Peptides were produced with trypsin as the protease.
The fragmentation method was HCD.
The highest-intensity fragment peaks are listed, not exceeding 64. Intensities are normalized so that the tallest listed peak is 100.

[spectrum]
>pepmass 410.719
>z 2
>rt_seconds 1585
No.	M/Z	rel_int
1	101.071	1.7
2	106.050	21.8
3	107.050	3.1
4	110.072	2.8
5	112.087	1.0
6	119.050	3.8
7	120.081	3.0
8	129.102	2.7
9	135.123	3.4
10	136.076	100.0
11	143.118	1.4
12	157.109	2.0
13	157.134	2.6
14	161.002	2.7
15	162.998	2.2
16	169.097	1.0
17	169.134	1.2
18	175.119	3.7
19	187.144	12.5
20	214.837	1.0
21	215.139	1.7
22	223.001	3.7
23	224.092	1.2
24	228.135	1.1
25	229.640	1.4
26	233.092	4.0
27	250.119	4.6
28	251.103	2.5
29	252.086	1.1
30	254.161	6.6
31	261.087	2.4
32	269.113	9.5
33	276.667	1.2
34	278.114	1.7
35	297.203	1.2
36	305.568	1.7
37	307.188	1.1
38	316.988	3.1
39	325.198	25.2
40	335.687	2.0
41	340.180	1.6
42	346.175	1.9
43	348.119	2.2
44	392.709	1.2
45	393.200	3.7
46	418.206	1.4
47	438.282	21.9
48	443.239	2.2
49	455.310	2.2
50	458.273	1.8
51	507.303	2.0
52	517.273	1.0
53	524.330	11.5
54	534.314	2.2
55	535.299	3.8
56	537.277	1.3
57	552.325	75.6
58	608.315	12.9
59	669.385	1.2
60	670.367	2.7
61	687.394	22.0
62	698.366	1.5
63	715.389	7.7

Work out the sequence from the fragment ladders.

Taking the precursor at m/z 410.719 with its charge of 2+, we get a neutral mass of 819.423 Da.

b series | from N-terminus | start H+ (1.007):
b2 254.161: +253.154 = possibly P + R
b3 325.198: +71.037 = A
b4 438.282: +113.084 = L/I
b5 552.325: +114.043 = N
b6 715.389: +163.064 = Y
How far from the last b ion to MH+ minus water? 87.03 = S

That gives <gap 253.154>ALNYS; these steps do not settle the rest. Any L could be I.

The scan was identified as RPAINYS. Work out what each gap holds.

253.154: RP, 253.154 by calculation
Total: 819.424 Da calculated, 819.423 Da from the precursor.

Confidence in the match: 0.95
Fragment assignments: {"106.050": "y(1)", "112.087": "imm. R-NH3", "136.076": "imm. Y", "169.097": "internal PA", "228.135": "internal IN", "250.119": "internal NY-CO", "251.103": "y(2)-H2O", "254.161": "b(2)", "269.113": "y(2)", "276.667": "b(5)²⁺", "278.114": "internal NY", "297.203": "a(3)", "307.188": "b(3)-H2O", "325.198": "b(3)", "438.282": "b(4)", "524.330": "a(5)", "534.314": "b(5)-H2O", "535.299": "b(5)-NH3", "552.325": "b(5)", "687.394": "a(6)", "698.366": "b(6)-NH3", "715.389": "b(6)"}